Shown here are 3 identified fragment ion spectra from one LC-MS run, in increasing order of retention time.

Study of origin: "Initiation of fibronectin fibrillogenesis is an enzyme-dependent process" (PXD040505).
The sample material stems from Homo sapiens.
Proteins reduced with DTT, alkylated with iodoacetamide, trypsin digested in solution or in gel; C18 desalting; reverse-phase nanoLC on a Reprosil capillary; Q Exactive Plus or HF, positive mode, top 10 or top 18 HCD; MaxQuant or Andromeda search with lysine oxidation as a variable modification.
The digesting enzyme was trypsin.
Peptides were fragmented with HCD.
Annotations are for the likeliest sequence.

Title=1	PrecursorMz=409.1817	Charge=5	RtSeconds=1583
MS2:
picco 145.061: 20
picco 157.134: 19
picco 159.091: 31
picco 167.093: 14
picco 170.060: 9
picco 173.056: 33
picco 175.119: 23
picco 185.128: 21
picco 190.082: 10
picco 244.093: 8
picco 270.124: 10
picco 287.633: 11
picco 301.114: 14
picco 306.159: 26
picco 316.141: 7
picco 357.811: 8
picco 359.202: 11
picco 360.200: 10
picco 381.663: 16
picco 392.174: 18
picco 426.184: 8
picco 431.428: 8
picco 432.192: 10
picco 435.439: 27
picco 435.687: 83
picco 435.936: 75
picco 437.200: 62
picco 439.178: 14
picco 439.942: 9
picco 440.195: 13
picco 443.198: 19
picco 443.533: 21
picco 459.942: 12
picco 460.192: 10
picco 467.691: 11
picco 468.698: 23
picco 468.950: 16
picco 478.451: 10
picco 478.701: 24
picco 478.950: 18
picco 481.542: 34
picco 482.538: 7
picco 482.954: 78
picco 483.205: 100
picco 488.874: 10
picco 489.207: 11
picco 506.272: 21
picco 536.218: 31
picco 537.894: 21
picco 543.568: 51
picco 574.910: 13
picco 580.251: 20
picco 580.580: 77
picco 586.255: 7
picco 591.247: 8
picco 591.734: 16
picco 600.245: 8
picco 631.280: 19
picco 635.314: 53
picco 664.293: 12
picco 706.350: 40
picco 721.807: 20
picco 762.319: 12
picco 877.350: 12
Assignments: y1 +R (175.119), y2 +M (306.159), y3 +M (437.200), y4^2+ +H (287.633), y5 +G (631.280), y5^2+ (316.141), y6 +M (762.319), y6^2+ (381.663), y7 +D (877.350), y7^2+ (439.178), y8^2+ +H[Carbamidomethyl] (536.218), y8^3+ (357.811), y9^2+ +Q (600.245), y10^2+ +K (664.293), y10^3+ (443.198), y11^2+ +D (721.807), y11^3+ (481.542), y12^3+ +W (543.568), y13^3+ +Q (586.255), y9-H2O^2+ (591.247), y9-NH3^2+ (591.734), internal GDQ (301.114), Imm-W (159.091), y10^3+ isotope (443.533)
Best hit: IGDQWDKQH[Carbamidomethyl]DMGHMMR [probable]

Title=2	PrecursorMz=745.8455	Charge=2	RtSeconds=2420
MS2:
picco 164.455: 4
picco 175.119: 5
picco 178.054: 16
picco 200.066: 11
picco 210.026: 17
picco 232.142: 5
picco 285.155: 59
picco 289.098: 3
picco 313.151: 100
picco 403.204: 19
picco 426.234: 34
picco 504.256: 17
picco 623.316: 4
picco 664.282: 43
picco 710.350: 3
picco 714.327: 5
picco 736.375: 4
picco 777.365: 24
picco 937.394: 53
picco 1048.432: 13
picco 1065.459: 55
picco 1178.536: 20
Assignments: y1 +R (175.119), y2 +G (232.142), y4 +GN (403.204), y5 +T (504.256), y6 +C[Carbamidomethyl] (664.282), y7 +I (777.365), y8 +C[Carbamidomethyl] (937.394), y9 +Q (1065.459), y10 +L (1178.536), b2 +[Formyl]-GN (200.066), b3 +L (313.151), b4 +L (426.234), b6 +QC[Carbamidomethyl] (714.327), y9-NH3 (1048.432), a3 (285.155), internal QC[Carbamidomethyl] (289.098)
Best hit: [Formyl]-GNLLQC[Carbamidomethyl]IC[Carbamidomethyl]TGNGR [probable]

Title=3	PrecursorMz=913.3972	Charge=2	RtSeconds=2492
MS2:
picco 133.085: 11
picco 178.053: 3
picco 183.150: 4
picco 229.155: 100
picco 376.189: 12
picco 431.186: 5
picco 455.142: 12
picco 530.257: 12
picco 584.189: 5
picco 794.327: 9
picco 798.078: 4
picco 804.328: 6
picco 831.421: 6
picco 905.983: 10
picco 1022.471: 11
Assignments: y2 +PL (229.155), y3 +M[Oxidation] (376.189), y8 (1022.471), b4 (431.186), b5 +V (530.257), b7 +NC[Carbamidomethyl] (804.328), y6-H2O (794.327), internal C[Carbamidomethyl]FM[Oxidation] (455.142)
Best hit: TNTNVNC[Carbamidomethyl]PIEC[Carbamidomethyl]FM[Oxidation]PL [probable]